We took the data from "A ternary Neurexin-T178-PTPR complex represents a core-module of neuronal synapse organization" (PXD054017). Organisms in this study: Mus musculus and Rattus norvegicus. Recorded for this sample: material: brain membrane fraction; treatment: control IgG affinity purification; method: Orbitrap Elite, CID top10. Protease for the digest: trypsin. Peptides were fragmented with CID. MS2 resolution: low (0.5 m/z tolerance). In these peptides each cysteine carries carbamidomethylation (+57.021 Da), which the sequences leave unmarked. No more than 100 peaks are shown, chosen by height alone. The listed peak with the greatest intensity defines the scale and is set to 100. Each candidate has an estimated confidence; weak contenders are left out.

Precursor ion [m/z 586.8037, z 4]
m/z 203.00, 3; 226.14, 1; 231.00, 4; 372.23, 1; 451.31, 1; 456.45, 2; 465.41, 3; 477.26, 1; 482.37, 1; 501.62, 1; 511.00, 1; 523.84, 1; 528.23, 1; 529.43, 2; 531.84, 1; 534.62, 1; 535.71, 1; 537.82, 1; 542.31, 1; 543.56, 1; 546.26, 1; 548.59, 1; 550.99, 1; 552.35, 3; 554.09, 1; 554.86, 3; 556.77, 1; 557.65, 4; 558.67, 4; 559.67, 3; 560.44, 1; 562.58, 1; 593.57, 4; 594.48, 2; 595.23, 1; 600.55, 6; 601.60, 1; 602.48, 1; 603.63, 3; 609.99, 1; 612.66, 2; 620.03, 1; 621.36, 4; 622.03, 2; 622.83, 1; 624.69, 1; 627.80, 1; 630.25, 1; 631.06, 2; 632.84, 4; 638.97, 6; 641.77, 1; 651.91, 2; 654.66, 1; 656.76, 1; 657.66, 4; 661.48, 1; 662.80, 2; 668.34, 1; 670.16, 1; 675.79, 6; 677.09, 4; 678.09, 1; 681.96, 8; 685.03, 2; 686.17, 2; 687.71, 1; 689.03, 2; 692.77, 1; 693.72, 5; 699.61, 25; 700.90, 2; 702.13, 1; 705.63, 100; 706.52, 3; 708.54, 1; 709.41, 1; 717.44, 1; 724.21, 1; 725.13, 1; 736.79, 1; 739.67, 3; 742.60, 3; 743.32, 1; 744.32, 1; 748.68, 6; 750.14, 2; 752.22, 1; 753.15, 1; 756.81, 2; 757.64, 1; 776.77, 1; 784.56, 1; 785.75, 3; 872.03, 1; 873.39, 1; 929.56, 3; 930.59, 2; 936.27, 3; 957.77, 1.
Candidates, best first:
1. TEAEDTKAKEPSKPTETEKPK, very strong, 99%
Monoisotopic mass: 2343.1805 Da
Precursor mass error: +2.2 ppm
Share of listed intensity explained: 49%
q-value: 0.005
Source protein: Neurofilament heavy polypeptide (Nefh, P19246)
Protein positions: 990-1010
Species: Mus musculus
Neutral mass: 2343.186 Da
Peak assignments: 929.56 y8, 465.41 y8 2+, 621.36 y11 2+, 785.75 y14 2+, 681.96 y18 3+, 705.63 y19 3+, 231.00 b2, 552.35 b10 2+, 699.61 b13-H2O 2+ or y19-H2O 3+, 930.59 y8 isotope